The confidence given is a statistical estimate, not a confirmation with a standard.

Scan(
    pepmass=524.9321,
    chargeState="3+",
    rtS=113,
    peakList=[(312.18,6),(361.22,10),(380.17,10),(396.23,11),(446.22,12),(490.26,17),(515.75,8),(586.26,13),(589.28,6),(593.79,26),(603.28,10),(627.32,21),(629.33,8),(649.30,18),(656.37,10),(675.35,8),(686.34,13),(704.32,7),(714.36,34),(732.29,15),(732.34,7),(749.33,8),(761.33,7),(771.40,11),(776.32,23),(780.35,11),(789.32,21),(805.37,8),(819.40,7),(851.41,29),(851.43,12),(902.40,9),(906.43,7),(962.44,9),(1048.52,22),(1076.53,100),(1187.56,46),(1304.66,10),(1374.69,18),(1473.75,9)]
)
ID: TPAVQPQHSHESVR (confident)
Modifications: none
Chemical formula: C66H105N23O22
Theoretical neutral mass: 1571.7805 Da
Explained intensity: 51%
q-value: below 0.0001
Protein match: Protein FAM131B (FAM131B, Q86XD5)
Residues: 94-107
Organism: Homo sapiens
Measured neutral mass: 1571.774 Da
Stretches of unproven order: T1-P2, A3-Q5, P6-Q7, S12-R14
Assignments: y3+ at 361.22, int(PAVQ) at 396.23, y4+ at 490.26, y10-H2O++ at 593.79, y5+ at 627.32, y6+ at 714.36, y7+ at 851.41, y8-NH3+ at 962.44, y9+ at 1076.53, y10-NH3+ at 1187.56, y12+ at 1374.69

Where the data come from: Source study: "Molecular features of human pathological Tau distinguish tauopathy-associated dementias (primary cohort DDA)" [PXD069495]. The sample analysed here came from Homo sapiens. Recorded for this sample: material: cerebral cortex; clinical group: Alzheimer disease; extract: sarkosyl-insoluble fraction. The peptides come from proteins digested with trypsin. MS/MS acquired on timsTOF Pro.